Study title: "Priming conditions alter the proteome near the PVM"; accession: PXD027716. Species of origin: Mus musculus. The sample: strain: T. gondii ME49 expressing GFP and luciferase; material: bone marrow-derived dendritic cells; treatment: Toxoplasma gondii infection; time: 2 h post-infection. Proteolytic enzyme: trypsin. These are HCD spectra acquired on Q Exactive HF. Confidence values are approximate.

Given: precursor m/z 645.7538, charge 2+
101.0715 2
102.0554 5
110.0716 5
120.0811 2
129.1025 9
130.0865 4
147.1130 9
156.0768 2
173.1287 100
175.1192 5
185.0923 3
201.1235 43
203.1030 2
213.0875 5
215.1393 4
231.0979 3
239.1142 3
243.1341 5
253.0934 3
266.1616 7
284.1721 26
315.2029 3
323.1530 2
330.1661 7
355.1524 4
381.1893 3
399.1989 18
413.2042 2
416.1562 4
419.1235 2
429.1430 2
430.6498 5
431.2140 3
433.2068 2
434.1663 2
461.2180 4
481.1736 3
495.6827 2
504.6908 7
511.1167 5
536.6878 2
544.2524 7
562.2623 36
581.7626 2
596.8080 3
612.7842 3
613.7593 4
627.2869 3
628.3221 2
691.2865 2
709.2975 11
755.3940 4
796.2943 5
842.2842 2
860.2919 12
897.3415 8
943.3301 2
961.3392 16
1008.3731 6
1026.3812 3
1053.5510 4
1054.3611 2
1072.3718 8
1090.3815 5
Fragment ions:
mz,ion
147.11,y1
284.17,y2
399.20,y3
562.26,y4
709.30,y5
355.15,y5²⁺
860.29,y6
430.65,y6²⁺
961.34,y7
481.17,y7²⁺
1090.38,y8
201.12,b2
330.17,b3
431.21,b4
129.10,y1-H2O
130.09,y1-NH3
266.16,y2-H2O
381.19,y3-H2O
544.25,y4-H2O
691.29,y5-H2O
323.15,y5-CH4SO²⁺
796.29,y6-CH4SO
842.28,y6-H2O
897.34,y7-CH4SO
943.33,y7-H2O
1026.38,y8-CH4SO
1072.37,y8-H2O
536.69,y8-H2O²⁺
413.20,b4-H2O
173.13,a2
203.10,internal ET-CO
213.09,internal ET-H2O
215.14,internal LE-CO
231.10,internal ET
243.13,internal LE
253.09,internal DH
416.16,internal YDH
102.06,E immonium
110.07,H immonium
Match: SLETC[Trioxidation]M[Oxidation]YDHK
Est. probability: 90%
Chemical formula: C51H79N13O22S2; Theoretical neutral mass: 1289.4904 Da; Bond coverage: 8 of 9; From protein: Cytoplasmic dynein 1 heavy chain 1 (Dync1h1, Q9JHU4); Residues: 861-870; Measured neutral mass: 1289.493 Da; Stretches of unproven order: S1-L2